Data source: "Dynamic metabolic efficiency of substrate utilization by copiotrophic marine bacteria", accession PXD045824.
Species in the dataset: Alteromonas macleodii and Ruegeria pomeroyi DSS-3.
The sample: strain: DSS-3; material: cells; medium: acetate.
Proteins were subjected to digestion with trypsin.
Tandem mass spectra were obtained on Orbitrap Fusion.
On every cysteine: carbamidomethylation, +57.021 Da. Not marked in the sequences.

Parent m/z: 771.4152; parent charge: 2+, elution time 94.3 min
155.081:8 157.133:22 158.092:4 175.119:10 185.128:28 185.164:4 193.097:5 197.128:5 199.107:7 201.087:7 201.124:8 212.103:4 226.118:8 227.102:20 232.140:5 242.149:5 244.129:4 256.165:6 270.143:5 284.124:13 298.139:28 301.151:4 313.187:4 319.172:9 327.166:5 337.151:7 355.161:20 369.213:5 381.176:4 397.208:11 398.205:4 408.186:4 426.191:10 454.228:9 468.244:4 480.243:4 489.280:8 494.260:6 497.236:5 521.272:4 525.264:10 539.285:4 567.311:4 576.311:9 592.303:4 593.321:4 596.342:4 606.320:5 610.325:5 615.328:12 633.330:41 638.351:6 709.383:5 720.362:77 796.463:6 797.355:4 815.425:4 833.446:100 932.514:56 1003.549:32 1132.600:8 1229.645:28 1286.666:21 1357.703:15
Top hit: ALAGPEAVLSGSGLSGR (very high)
PTMs: none
Monoisotopic mass: 1540.8209 Da
Mass error: -3.3 ppm
Matched intensity: 83%
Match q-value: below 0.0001
Species: Ruegeria pomeroyi
Measured neutral mass: 1540.816 Da
Stretches of unproven order: A1-L2, G13-L14
Peak labels: y1 175.119; y2 232.140; y3 319.172; y5 489.280; y6 576.311; y7 633.330; y8 720.362; y9 833.446; y10 932.514; y11 1003.549; y12 1132.600; y13 1229.645; y13++ 615.328; y14 1286.666; y15 1357.703; b2 185.128; b3 256.165; b4 313.187; b6 539.285; b7 610.325; b8 709.383; y1-NH3 158.092; y13-H2O++ 606.320; b6-H2O 521.272; b7-H2O 592.303; a2 157.133; int(GP) 155.081; int(PE-CO) 199.107; int(EA) 201.087; int(LS) 201.124; int(AGP) 226.118; int(PE) 227.102; int(LAG) 242.149; int(GPE) 284.124; int(PEA) 298.139; int(AGPE) 355.161; int(PEAV) 397.208